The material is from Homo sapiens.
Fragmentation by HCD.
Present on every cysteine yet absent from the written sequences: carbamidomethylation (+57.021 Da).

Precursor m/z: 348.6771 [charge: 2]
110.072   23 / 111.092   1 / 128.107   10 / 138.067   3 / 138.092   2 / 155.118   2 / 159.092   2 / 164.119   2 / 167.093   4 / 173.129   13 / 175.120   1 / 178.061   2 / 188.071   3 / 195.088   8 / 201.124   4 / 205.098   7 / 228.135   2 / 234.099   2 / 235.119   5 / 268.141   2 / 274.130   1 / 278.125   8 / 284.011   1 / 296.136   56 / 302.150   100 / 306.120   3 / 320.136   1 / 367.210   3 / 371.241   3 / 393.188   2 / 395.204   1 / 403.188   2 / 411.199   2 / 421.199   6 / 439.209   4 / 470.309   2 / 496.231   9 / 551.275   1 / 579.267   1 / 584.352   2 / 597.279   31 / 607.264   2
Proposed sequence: VTGHPW
Match confidence: 99%
Mods: none; Calculated monoisotopic mass: 695.3391 Da; Bonds covered: 5 of 5; Stretches of unproven order: none
Peaks accounted for: y1 at 205.098, y2 at 302.150, y3 at 439.209, y4 at 496.231, y5 at 597.279, b2 at 201.124, b4 at 395.204, y3-H2O at 421.199, y5-H2O at 579.267, a2 at 173.129, a4 at 367.210, int(GH-CO) at 167.093, int(GH) at 195.088, int(HP) at 235.119, int(TGH-H2O) at 278.125, int(TGH) at 296.136, int(TGHP) at 393.188, Imm-H at 110.072, Imm-W at 159.092